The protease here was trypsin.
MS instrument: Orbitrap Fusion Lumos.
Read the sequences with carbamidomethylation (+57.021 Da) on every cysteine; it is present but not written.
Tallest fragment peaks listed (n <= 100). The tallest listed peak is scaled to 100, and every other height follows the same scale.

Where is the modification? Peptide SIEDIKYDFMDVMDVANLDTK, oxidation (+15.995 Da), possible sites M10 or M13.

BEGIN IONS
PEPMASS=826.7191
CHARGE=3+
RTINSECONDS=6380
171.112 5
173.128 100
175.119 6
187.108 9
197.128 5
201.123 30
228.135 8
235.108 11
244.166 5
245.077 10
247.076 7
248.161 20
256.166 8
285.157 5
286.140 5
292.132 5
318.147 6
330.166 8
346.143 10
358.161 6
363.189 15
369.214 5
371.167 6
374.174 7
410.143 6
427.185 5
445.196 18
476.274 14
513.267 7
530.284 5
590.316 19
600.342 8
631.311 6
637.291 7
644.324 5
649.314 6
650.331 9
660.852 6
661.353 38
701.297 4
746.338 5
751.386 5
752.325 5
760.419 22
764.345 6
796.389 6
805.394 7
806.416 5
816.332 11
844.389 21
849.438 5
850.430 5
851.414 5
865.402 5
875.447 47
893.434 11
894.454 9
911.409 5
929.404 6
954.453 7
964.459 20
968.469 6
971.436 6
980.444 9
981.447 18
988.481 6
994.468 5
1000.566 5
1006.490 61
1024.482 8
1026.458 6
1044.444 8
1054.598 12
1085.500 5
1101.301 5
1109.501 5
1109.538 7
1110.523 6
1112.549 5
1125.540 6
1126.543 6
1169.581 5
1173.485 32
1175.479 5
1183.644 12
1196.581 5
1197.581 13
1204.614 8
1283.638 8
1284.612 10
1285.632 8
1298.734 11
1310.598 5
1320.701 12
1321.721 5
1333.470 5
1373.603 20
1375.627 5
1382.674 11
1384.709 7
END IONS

Compatible with y9 at 1006.490 and b11 at 1373.603: M10. Not compatible: M13. The modification is placed on M10, which gives SIEDIKYDFM[Oxidation]DVMDVANLDTK.

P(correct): 99%
Fragment matches: y2 = 248.16; y3 = 363.19; y4 = 476.27; y5 = 590.32; y6 = 661.35; y7 = 760.42; y8 = 875.45; y9 = 1006.49; b2 = 201.12; b3 = 330.17; b4 = 445.20; b7 = 849.44; b8 = 964.46; b11 = 1373.60; y6-NH3 = 644.32; y9-H2O = 988.48; b4-H2O = 427.19; a2 = 173.13; precursor-CH4SO³⁺ = 805.39; internal VA = 171.11; internal NL = 228.14; internal ED = 245.08; internal MD = 247.08; internal VAN = 285.16; internal DVA = 286.14; internal DVM = 346.14; internal IED = 358.16